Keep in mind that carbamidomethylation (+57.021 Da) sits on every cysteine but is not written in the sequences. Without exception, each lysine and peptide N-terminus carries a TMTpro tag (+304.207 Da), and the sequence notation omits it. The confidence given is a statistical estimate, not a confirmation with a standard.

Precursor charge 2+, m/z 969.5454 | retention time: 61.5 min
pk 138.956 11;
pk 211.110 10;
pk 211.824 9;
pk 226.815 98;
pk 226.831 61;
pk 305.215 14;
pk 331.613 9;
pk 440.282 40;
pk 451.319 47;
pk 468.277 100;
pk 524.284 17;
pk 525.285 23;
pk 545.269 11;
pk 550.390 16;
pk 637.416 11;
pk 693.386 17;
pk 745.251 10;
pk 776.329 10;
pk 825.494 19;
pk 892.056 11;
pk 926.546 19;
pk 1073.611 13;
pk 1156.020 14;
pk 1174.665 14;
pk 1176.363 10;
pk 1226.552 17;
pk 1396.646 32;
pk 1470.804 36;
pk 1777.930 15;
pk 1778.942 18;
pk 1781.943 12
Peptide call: YPQATFTSTSVK
Estimated confidence: very high
Molecular formula: C76[13C]14H142N16[15N]4O26
Monoisotopic mass: 1937.0755 Da
Cleavages seen: 9 of 11
Order not fixed by the main ion series: P2-Q3, S8-T9
What each peak is: whole tag at 305.215, a1 at 440.282, y1 at 451.319, b1 at 468.277, internal PQATF at 545.269, y2 at 550.390, y3 at 637.416, b3 at 693.386, y5 at 825.494, y6 at 926.546, y7 at 1073.611, y8 at 1174.665, y11 at 1470.804

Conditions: The protease here was trypsin. Instrument: Orbitrap Fusion Lumos.